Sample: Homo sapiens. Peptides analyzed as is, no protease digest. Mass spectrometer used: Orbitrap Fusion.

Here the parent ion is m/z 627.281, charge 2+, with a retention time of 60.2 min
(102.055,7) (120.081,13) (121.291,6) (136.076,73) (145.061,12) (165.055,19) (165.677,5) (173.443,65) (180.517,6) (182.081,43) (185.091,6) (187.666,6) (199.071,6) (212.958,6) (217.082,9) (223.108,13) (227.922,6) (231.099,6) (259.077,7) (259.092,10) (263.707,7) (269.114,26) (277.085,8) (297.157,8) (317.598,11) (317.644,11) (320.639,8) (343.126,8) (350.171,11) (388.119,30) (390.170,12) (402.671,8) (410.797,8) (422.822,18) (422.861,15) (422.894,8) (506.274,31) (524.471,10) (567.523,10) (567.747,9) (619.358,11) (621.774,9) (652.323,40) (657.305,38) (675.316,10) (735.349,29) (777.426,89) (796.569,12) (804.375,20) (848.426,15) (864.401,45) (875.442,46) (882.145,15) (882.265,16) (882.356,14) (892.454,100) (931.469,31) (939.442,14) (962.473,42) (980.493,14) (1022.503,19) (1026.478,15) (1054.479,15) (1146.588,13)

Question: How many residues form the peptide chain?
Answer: The peptide has 9 residues.

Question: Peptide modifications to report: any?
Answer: Yes, this peptide has oxidation on M3.

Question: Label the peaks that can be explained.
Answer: {"182.081": "y1 +Y", "269.114": "y2 +S", "735.349": "y5 +RFY", "848.426": "y6 +L", "259.092": "b2 +EE", "675.316": "b5 +M(ox)LR", "931.469": "y7-CH4SO", "388.119": "b3-H2O", "657.305": "b5-H2O", "804.375": "b6-H2O", "1054.479": "b8-H2O", "102.055": "a1", "231.099": "a2", "390.170": "internal EM(ox)L", "120.081": "immonium F", "136.076": "immonium Y"}

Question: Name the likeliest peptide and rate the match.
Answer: EEM(ox)LRFYSY (prob. 99%)

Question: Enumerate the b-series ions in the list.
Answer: b2 and b5.